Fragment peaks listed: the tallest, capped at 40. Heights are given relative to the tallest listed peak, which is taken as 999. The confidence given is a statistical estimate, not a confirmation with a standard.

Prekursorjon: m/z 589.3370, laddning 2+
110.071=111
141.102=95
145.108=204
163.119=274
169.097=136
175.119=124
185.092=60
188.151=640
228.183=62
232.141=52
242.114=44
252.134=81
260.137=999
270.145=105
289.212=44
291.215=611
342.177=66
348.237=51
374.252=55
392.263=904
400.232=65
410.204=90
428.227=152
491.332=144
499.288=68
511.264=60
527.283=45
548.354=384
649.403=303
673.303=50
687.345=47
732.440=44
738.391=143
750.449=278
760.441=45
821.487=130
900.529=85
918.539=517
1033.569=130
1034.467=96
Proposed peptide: (+144.10)-DPATTGVTK(+144.10)
Probability: 0.99
Mods: an iTRAQ 4-plex tag on the N-terminus and an iTRAQ 4-plex tag on K9
Mass error: +0.1 ppm
Explained intensity: 72%
Protein's organism: Mus musculus
Measured neutral mass: 1176.659 Da
Order taken from the database: none
Peak assignments: {"141.102": "internal PA-CO", "145.108": "whole tag", "169.097": "internal PA", "232.141": "a1", "252.134": "internal PAT-H2O", "260.137": "b1", "270.145": "internal PAT", "291.215": "y1", "374.252": "y2-H2O", "392.263": "y2", "400.232": "a3", "428.227": "b3", "491.332": "y3", "511.264": "b4-H2O", "527.283": "internal PATTGV", "548.354": "y4", "649.403": "y5", "687.345": "b6", "732.440": "y6-H2O", "750.449": "y6", "821.487": "y7", "900.529": "y8-H2O", "918.539": "y8"}

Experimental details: Species: Mus musculus. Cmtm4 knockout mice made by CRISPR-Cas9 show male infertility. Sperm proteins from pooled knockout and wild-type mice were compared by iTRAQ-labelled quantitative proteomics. Experimental condition: material: sperm; itraq mix: Cmtm4 knockout and wild type. Protein cleavage by trypsin. The instrument used was Q Exactive.